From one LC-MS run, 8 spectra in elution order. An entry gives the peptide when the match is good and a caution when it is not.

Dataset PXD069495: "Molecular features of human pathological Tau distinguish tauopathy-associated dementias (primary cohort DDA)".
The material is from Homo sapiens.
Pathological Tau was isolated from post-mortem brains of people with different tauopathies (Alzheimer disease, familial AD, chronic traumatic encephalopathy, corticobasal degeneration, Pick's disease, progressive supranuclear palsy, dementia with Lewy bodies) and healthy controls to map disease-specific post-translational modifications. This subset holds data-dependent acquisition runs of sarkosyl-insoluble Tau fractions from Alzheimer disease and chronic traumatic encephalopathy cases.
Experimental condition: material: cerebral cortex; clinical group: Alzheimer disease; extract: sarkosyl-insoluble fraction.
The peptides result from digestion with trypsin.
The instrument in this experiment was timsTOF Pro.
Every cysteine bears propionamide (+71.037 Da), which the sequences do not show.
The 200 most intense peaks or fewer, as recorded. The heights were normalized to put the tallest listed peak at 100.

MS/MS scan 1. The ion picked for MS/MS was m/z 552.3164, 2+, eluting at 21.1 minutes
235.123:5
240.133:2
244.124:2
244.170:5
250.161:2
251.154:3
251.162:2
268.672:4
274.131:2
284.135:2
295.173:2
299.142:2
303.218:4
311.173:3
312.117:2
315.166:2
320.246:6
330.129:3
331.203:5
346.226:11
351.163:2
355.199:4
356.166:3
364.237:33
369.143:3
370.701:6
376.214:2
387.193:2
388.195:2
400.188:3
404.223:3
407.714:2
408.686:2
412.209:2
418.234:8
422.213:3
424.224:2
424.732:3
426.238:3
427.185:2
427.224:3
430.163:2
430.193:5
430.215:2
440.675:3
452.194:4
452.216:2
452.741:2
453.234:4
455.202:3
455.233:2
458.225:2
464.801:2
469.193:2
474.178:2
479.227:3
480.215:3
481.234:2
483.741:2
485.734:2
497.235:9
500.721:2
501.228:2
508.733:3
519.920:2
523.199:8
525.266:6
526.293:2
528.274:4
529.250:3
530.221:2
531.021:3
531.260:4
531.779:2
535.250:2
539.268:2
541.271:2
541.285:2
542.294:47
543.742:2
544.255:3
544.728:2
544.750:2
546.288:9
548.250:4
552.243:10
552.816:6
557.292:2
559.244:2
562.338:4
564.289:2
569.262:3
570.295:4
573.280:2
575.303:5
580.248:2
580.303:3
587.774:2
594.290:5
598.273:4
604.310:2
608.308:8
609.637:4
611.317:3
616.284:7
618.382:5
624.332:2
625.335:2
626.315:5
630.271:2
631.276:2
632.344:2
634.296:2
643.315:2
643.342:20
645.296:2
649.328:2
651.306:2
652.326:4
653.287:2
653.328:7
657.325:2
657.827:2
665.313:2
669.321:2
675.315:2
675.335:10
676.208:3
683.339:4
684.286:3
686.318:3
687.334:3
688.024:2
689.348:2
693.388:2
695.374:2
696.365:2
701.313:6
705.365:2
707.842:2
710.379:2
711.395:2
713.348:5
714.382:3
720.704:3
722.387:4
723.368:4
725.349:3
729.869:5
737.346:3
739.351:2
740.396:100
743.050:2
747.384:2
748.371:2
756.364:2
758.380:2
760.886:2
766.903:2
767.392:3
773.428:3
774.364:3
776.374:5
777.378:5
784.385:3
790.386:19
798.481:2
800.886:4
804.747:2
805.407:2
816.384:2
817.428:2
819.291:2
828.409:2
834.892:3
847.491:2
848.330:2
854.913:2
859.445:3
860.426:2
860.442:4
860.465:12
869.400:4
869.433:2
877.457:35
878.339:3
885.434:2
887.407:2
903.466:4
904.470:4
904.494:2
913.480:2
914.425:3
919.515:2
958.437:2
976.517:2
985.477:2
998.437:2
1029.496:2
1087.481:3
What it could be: no reliable match

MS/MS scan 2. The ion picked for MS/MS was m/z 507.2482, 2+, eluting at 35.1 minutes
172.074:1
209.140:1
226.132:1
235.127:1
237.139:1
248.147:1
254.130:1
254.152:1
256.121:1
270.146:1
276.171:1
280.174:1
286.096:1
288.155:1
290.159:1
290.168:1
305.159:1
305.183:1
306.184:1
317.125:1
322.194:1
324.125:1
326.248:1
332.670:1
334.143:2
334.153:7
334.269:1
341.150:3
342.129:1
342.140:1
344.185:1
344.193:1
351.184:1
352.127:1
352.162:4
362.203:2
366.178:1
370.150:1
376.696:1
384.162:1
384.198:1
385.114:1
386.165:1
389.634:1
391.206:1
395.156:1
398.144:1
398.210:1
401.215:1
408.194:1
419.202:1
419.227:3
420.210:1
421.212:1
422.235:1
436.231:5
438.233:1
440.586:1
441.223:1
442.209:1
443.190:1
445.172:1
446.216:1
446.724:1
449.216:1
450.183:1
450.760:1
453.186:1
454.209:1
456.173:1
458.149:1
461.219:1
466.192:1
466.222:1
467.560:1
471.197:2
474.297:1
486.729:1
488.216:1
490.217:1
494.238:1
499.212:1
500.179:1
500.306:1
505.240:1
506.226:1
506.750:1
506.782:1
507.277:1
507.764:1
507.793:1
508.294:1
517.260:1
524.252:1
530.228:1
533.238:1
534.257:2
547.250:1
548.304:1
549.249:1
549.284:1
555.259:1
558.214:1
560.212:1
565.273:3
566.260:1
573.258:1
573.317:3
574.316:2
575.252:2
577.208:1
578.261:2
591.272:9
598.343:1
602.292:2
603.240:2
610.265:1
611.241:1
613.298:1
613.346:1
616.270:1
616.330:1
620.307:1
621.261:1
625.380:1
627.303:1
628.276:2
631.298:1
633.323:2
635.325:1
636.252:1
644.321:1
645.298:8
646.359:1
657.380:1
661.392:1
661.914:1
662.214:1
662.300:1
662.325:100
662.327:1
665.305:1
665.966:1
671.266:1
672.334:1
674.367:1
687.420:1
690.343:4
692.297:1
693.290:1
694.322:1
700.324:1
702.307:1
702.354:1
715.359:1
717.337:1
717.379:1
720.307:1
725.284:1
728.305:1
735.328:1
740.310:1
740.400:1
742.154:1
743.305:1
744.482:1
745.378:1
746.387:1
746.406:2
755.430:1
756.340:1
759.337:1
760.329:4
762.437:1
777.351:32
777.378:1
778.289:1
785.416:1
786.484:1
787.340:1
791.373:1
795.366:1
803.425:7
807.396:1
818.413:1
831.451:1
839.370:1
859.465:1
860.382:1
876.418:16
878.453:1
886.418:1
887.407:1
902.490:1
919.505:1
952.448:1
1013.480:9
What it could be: no confident match

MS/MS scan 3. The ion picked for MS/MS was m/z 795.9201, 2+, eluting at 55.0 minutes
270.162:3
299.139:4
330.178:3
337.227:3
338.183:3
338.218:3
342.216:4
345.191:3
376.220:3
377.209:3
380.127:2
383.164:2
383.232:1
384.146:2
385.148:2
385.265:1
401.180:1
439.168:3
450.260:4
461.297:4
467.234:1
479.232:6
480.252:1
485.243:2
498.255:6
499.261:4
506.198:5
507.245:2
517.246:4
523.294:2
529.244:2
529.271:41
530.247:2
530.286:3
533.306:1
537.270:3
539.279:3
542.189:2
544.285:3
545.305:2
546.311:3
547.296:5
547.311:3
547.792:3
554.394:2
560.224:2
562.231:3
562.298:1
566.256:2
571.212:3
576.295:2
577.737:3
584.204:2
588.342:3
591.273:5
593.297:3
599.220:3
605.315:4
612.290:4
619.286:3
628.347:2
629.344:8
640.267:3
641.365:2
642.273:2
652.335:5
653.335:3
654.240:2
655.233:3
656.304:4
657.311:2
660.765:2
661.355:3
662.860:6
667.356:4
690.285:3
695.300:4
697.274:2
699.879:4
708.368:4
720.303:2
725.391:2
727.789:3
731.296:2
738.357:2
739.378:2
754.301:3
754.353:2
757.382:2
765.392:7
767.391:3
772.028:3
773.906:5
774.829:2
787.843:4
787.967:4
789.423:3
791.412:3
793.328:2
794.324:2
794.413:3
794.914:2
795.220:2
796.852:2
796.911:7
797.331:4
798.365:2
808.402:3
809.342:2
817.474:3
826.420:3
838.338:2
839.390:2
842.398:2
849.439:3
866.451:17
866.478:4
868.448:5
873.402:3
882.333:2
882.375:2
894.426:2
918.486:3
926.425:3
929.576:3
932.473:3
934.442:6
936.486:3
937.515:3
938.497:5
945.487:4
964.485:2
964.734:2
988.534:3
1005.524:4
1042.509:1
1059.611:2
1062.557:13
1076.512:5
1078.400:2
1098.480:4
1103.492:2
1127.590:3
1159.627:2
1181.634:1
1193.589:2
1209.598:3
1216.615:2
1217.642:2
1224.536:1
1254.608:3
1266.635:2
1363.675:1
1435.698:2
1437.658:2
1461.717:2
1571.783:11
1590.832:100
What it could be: unassigned

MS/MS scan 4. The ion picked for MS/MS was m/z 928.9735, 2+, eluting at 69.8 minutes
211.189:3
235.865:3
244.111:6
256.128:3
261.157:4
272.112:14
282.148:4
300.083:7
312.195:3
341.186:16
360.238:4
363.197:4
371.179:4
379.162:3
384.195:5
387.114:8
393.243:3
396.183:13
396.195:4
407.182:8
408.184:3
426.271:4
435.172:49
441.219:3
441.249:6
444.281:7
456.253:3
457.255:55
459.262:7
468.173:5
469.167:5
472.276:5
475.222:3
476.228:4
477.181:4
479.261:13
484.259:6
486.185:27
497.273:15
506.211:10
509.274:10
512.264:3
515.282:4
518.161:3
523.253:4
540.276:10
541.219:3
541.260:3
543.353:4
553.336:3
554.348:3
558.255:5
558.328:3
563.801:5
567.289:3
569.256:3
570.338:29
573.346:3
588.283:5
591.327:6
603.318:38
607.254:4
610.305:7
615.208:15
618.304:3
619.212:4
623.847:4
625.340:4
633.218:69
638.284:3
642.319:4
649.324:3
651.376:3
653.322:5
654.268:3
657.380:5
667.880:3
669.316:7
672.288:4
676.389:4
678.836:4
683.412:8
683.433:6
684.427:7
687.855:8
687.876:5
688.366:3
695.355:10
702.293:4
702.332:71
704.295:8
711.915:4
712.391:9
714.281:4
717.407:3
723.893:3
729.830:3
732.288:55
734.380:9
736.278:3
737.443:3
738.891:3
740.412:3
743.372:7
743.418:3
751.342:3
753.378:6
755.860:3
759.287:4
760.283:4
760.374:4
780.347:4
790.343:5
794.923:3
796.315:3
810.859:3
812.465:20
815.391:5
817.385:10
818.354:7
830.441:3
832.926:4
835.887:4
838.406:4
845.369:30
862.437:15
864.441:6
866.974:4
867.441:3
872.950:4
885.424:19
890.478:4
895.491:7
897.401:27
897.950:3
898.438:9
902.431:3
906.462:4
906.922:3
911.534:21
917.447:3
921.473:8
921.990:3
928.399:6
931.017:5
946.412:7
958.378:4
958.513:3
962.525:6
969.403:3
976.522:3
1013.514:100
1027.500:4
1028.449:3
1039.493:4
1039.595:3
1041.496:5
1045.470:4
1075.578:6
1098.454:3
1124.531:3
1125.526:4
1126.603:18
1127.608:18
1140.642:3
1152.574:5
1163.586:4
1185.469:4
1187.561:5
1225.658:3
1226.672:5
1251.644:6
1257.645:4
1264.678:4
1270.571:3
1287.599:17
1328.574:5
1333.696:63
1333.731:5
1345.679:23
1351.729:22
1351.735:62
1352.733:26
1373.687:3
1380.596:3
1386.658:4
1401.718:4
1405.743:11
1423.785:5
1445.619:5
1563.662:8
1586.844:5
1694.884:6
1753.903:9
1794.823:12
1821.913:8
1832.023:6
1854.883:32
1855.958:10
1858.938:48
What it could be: unknown

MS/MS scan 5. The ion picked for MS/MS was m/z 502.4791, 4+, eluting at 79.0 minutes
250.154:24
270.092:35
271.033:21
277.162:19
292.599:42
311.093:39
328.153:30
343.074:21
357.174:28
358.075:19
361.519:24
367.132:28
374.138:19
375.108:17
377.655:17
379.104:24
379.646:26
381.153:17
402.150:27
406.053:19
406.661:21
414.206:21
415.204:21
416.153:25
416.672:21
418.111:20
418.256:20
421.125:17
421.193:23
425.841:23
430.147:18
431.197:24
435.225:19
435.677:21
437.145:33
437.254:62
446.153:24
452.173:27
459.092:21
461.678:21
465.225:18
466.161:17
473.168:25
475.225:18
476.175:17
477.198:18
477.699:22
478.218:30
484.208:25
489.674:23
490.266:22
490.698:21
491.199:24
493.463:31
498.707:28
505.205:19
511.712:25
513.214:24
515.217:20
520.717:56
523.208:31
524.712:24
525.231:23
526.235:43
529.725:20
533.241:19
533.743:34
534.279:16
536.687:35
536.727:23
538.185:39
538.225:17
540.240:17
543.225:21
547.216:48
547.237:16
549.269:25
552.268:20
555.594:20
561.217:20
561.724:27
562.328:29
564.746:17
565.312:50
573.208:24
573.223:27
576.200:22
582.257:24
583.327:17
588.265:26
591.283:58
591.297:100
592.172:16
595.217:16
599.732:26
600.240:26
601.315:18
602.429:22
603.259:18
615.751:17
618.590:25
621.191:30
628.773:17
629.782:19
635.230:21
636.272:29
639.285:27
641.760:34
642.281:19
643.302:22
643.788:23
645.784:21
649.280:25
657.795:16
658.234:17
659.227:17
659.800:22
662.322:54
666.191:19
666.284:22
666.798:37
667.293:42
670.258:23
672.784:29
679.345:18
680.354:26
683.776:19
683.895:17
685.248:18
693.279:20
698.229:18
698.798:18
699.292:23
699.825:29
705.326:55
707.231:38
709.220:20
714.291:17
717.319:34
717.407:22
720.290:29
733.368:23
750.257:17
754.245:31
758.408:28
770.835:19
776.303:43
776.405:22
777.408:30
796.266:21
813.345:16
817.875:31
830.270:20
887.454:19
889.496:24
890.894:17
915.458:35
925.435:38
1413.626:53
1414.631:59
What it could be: none found

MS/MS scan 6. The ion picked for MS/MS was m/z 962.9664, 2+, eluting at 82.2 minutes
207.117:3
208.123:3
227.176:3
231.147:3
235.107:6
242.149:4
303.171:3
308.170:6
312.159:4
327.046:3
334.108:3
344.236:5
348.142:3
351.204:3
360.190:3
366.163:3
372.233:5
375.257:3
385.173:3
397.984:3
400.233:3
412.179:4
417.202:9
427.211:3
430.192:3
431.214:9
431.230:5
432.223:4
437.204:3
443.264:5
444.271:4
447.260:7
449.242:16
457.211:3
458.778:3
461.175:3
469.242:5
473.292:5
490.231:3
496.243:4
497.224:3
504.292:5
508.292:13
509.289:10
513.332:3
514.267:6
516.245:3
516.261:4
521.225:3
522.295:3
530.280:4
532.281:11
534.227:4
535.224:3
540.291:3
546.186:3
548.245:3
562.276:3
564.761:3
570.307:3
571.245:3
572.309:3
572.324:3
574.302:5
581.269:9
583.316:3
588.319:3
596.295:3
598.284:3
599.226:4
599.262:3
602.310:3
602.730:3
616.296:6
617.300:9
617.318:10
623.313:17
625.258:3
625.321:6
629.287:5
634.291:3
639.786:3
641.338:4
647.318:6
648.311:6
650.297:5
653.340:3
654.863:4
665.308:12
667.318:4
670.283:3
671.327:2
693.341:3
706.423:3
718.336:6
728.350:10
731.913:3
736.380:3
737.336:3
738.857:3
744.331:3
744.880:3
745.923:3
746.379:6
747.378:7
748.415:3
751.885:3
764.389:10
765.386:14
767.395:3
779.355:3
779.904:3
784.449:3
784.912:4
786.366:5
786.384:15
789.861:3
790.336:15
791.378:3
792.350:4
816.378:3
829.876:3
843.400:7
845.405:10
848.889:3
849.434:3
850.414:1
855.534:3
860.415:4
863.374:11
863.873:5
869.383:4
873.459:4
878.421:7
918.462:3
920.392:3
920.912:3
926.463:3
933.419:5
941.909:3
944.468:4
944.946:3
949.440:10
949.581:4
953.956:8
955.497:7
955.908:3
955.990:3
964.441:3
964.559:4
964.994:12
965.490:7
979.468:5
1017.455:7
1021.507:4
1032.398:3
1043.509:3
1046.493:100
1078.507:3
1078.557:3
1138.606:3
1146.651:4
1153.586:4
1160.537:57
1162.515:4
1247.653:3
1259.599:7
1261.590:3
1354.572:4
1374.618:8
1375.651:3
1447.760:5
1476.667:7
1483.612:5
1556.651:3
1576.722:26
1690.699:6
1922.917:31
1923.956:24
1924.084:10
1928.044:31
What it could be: not identified

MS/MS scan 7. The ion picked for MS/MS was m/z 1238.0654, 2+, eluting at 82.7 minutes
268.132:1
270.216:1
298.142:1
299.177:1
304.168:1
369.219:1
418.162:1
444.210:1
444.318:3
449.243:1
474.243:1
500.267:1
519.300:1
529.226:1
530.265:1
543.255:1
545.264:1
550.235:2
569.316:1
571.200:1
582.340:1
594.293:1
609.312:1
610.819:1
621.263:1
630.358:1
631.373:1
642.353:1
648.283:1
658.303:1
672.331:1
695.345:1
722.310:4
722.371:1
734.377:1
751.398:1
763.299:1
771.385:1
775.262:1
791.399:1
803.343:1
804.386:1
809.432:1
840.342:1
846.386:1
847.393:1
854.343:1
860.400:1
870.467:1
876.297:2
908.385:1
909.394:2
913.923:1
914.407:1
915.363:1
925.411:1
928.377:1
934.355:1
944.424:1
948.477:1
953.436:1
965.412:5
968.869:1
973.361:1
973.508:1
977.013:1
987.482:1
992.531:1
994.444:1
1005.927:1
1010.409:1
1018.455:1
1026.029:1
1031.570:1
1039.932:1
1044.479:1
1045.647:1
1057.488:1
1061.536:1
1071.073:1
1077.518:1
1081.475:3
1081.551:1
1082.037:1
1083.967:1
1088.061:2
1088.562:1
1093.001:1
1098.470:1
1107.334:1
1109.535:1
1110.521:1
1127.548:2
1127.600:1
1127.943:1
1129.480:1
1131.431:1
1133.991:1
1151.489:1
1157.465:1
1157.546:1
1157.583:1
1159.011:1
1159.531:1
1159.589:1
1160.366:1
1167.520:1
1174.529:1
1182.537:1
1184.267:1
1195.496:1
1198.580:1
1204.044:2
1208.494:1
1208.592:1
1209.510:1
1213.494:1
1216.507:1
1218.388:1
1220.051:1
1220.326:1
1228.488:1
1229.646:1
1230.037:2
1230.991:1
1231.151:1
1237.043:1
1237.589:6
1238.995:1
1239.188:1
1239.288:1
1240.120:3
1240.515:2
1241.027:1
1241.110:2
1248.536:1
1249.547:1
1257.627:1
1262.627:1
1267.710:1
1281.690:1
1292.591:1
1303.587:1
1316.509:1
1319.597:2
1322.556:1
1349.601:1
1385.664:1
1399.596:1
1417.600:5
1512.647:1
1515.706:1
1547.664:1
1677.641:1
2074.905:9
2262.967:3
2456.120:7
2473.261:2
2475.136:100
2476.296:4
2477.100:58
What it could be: unidentified

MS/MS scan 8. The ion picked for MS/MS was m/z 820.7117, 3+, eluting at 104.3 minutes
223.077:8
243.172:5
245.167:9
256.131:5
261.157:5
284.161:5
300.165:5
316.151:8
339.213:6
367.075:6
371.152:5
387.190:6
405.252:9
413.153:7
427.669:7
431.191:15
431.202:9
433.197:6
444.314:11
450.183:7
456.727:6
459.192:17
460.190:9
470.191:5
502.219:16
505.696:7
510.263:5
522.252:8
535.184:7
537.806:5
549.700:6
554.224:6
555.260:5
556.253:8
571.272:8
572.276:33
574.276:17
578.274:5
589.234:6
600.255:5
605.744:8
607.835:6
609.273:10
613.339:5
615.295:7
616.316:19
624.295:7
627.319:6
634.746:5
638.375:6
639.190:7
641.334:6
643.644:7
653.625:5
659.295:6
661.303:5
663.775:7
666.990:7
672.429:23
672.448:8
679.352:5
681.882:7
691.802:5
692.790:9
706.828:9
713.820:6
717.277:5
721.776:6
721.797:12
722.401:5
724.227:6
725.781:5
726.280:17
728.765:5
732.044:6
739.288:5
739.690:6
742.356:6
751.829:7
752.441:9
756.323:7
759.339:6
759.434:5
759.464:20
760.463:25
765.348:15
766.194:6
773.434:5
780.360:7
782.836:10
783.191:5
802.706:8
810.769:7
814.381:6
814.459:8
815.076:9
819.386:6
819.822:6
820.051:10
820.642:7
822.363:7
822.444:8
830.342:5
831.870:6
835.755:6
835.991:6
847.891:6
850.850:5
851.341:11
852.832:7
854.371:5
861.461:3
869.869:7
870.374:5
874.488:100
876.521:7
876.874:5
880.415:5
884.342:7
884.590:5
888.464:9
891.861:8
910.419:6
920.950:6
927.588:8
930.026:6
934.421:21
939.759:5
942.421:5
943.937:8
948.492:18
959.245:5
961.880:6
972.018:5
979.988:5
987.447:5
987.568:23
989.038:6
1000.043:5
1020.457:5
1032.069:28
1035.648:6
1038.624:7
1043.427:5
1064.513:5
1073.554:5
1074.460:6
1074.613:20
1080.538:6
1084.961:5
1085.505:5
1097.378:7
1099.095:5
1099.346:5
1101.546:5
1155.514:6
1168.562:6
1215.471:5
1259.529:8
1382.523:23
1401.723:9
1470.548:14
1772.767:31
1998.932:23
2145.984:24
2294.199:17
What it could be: no peptide assigned